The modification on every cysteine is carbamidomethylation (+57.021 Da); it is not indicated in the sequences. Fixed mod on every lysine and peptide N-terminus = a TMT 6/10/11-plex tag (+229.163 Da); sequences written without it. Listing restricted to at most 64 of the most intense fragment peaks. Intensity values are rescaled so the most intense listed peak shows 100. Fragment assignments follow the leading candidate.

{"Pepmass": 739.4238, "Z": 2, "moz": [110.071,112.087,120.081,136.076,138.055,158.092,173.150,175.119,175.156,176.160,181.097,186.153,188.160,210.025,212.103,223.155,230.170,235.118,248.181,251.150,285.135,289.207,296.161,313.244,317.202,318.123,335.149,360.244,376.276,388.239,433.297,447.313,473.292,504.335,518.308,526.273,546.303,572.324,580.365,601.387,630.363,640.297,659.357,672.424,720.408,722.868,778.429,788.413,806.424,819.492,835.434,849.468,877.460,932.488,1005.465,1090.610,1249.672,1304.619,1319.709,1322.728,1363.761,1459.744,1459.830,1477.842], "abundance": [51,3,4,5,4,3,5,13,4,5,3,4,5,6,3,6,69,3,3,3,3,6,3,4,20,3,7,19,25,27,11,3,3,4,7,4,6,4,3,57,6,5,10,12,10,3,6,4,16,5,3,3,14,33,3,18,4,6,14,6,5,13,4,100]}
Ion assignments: y1 +K = 376.276; y2 +G = 433.297; y3 +A = 504.335; y4 +P = 601.387; y5 +A = 672.424; y6 +F = 819.492; y9 +PSS = 1090.610; b1 +S = 317.202; b2 +A = 388.239; b4 +PS = 572.324; b5 +S = 659.357; b6 +F = 806.424; b7 +A = 877.460; b6-H2O = 788.413; a1 = 289.207; a2 = 360.244; a6 = 778.429; a7 = 849.468; precursor = 1477.842; immonium F = 120.081; tag ion = 230.170
Peptide: SAPSSFAPAGK 0.99
Modifications: only the fixed ones
Calculated mass: 1476.8342 Da
Error: -0.8 ppm
Intensity explained: 60%
Bond coverage: 9 of 10
Protein match: Proline and serine-rich protein 2 (PROSER2, Q86WR7)
Protein's organism: Homo sapiens
Neutral mass: 1476.833 Da

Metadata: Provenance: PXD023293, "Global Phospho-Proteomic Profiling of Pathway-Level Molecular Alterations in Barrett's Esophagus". The sample under study is from Homo sapiens. The sample: material: esophageal biopsy; multiplexed: Barrett's esophagus, paired adjacent normal and non-Barrett's control biopsies. Proteins were proteolysed with trypsin. The measurements were made on Q Exactive HF-X. Fragments with a clear isotope pattern were recalculated as singly charged ions.